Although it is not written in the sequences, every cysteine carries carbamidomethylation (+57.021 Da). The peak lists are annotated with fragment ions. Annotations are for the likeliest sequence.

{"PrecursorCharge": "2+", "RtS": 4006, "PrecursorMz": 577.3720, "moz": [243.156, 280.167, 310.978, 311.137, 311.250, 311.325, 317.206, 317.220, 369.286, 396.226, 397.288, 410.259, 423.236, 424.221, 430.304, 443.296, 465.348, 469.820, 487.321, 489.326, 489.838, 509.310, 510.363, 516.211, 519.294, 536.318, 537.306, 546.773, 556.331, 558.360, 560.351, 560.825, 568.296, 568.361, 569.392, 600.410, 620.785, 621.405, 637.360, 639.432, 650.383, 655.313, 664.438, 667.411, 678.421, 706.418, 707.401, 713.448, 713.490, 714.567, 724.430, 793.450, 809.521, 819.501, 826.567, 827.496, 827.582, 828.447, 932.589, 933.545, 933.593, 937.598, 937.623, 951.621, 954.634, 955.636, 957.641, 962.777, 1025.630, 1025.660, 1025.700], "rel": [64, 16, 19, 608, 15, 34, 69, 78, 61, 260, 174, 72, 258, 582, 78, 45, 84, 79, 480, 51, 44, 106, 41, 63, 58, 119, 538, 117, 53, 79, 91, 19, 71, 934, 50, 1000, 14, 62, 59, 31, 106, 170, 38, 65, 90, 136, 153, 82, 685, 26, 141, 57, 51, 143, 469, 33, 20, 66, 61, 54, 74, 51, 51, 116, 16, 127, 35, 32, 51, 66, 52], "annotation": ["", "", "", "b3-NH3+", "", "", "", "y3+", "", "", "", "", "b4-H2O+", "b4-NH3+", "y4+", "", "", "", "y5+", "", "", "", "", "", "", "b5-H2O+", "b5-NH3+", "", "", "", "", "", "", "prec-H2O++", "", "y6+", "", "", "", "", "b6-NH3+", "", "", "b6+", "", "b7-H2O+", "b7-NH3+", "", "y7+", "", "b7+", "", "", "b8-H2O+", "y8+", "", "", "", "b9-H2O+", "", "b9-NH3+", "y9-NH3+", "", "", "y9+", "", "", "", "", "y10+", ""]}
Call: QAQLLLGIIGK
Assignment confidence: almost certain
Formula: C53H96N14O14 | Theoretical neutral mass: 1152.7230 Da | Error: +5.5 ppm | Intensity explained: 68% | Bonds covered: 8 of 10 | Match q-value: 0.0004 | Protein's organism: Chlamydomonas reinhardtii | Neutral mass: 1152.729 Da | Stretches of unproven order: I9-K11

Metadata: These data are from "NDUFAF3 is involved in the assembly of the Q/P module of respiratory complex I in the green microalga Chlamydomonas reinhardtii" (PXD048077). The sample was sourced from Chlamydomonas reinhardtii. Conditions of this sample: material: purified mitochondria; extract: immunoprecipitation eluate. Protease used: trypsin. Instrument = Q Exactive.